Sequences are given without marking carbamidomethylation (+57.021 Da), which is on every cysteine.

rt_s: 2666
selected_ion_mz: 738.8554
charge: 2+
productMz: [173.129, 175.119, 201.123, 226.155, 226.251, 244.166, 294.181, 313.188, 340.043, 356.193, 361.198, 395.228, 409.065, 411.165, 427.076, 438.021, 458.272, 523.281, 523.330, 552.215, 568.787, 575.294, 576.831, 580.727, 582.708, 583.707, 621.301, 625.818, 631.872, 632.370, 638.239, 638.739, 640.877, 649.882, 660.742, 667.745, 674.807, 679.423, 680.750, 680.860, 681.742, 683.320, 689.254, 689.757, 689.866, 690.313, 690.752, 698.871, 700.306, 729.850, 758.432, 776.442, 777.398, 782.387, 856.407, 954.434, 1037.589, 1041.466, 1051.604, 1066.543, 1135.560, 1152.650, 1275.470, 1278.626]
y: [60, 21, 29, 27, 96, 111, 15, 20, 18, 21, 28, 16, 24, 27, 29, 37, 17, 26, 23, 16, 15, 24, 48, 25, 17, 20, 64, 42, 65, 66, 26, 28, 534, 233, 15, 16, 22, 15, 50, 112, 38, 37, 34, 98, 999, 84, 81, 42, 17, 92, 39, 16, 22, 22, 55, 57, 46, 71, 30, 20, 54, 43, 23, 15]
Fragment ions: y(2)-H2O at 226.155; y(2) at 244.166; y(3)-H3PO4 at 313.188; b(4)-H3PO4 at 356.193; y(3) at 411.165; y(10)-H3PO4++ at 575.294; y(5) at 621.301; y(11)-H3PO4++ at 625.818; y(11)++ at 674.807; y(6)-H3PO4 at 679.423; parent-H3PO4++ at 689.866; b(6) at 700.306; parent-H2O++ at 729.850; b(7)-H3PO4 at 758.432; y(6) at 777.398; b(7) at 856.407; b(9) at 1066.543; b(10)-H3PO4 at 1135.560
Best candidate: KTGS[Phospho]FVRPIS[Phospho]PK
Chance of being right: 90%
Other candidates: KT[Phospho]GSFVRPIS[Phospho]PK, probability 10%
Chemical formula: C60H103N17O22P2; Theoretical neutral mass: 1475.6939 Da; Matched intensity: 40%; Backbone bonds with an ion: 5 of 11; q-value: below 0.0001; Protein's organism: Arabidopsis thaliana; Order not shown by the fragments: T2-V6, P8-I9, P11-K12

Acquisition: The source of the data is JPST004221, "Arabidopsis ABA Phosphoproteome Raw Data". Material from Arabidopsis thaliana was analysed. Sample details: strain: Col-0; genotype: wild type; material: root; treatment: abscisic acid (ABA); dose: 50 µM; time: 0 min; extract: phosphopeptide enrichment (HAMMOC). Cleaved with trypsin. Mass spectrometer Q Exactive, fragmentation HCD.